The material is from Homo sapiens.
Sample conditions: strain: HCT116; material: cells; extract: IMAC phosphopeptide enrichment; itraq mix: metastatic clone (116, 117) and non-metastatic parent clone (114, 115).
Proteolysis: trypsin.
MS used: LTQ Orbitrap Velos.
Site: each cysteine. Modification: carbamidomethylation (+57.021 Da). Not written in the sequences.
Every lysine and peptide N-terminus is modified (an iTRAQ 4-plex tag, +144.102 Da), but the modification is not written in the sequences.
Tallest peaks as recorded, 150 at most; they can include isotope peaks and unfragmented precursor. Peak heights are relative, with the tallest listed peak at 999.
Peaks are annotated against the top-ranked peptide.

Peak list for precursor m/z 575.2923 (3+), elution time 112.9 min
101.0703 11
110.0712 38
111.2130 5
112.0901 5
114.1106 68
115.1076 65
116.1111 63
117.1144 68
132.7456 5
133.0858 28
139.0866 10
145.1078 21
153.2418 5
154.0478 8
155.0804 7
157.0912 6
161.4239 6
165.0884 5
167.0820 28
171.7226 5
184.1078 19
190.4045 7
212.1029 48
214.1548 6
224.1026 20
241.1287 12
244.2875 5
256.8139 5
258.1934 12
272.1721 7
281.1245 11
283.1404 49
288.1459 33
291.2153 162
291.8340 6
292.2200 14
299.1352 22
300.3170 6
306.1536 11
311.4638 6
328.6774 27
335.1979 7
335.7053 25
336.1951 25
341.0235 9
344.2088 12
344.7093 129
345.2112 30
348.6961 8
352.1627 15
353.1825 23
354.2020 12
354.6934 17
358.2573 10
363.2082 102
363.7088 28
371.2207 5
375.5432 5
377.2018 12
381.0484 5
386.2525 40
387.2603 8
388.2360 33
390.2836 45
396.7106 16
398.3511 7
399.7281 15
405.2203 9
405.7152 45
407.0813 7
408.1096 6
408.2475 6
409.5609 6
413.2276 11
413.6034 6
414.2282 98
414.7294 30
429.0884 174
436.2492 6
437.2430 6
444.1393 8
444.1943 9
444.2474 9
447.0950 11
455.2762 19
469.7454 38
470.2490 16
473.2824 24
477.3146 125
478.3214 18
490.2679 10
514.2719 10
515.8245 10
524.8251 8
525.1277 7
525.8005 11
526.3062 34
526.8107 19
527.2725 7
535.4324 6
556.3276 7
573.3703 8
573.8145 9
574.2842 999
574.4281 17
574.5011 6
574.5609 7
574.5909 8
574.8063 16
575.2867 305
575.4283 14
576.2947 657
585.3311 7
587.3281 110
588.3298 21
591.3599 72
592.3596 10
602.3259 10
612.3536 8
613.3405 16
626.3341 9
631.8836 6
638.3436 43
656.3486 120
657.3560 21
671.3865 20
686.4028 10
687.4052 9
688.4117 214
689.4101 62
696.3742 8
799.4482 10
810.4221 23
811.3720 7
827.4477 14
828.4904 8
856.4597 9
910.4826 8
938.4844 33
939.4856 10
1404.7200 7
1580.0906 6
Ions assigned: 575.29 prec+++; 688.41 y5+; 291.22 y1+; 344.71 y5++; 477.31 y3+; 656.35 b6-H3PO4+; 587.33 b5+; 591.36 y4+; 114.11 reporter; 117.11 reporter; 115.11 reporter; 116.11 reporter; 689.41 y5+ 13C; 283.14 internal PGQ; 212.10 internal PN; 390.28 y2+; 386.25 b3+; 938.48 b9-H3PO4+; 345.21 y5++ 13C; 335.71 y5-H2O++; 336.20 y5-NH3++; 473.28 b4+; 810.42 b8-H3PO4+; 299.14 internal PNS; 657.36 b6-H3PO4+ 13C; 588.33 b5+ 13C; 145.11 whole tag; 671.39 y5-NH3+; 184.11 internal PN-CO; 455.28 b4-H2O+; 478.32 y3+ 13C; 292.22 y1+ 13C; 258.19 b1+; 281.12 internal PNS-H2O; 101.07 imm. Q; 592.36 y4+ 13C; 358.26 a3+; 799.45 y6-NH3+; 939.49 b9-H3PO4+ 13C; 856.46 y7-NH3+; 387.26 b3+ 13C; 155.08 internal PG
Ranked matches: {"LGASNS[+79.9663]PGQPNSVK": "secure, 99%"}
Mass error: +0.3 ppm
Bonds covered: 9 of 13
From protein: RNA-binding protein 25 (RBM25, P49756)
Protein positions: 672-685
Taxon: Homo sapiens
Order taken from the database: G2-A3, S6-Q9